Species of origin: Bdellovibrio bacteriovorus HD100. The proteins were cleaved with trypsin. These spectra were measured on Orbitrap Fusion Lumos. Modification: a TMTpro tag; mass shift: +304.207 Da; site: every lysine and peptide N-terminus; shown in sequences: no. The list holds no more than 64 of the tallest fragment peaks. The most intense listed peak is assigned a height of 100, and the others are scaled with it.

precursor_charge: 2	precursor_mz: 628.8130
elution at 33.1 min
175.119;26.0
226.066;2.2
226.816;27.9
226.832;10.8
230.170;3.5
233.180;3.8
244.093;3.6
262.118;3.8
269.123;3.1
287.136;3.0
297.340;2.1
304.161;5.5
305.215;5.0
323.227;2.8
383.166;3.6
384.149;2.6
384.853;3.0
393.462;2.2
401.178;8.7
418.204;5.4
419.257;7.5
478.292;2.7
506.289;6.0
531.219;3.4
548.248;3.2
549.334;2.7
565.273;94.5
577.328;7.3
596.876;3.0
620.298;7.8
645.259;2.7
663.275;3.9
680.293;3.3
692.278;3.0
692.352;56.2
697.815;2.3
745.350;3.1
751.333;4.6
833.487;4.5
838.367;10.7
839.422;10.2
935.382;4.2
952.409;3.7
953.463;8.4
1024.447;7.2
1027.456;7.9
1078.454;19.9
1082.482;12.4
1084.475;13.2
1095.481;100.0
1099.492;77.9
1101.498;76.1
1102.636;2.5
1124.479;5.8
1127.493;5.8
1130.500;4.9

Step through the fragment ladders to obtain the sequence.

Neutral mass 1255.611 Da (precursor m/z 628.8130, 2+).

y series, read from the C-terminus, starting from water plus a proton (19.018):
y1 175.119: +156.101 = R
y2 304.161: +129.042 = E
y3 418.204: +114.043 = N
y4 565.273: +147.069 = F
y5 680.293: +115.020 = D
y6 751.333: +71.040 = A
y7 838.367: +87.034 = S
From the last y ion to the intact peptide (MH+): 418.25 = N with the terminal +304.21

b ions, from the N-terminus, starting at a proton (1.007):
b1 419.257: +418.250 = N with the terminal +304.21
b2 506.289: +87.032 = S
b3 577.328: +71.039 = A
b4 692.352: +115.024 = D
b5 839.422: +147.070 = F
b6 953.463: +114.041 = N
From the end of the b ladder to the whole peptide (MH+, less water): 285.15 = tentatively E + R, or V + W, order unknown

Match = NSADFNER, mass (calc.) = 1255.612 Da.

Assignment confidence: very high, 99%
Fragment annotation:
175.119 y1
287.136 y2-NH3
304.161 y2
305.215 whole tag
401.178 y3-NH3
418.204 y3
419.257 b1
478.292 a2
506.289 b2
548.248 y4-NH3
549.334 a3
565.273 y4
577.328 b3
620.298 p-NH3 2+
663.275 y5-NH3
680.293 y5
692.352 b4
751.333 y6
838.367 y7
839.422 b5
953.463 b6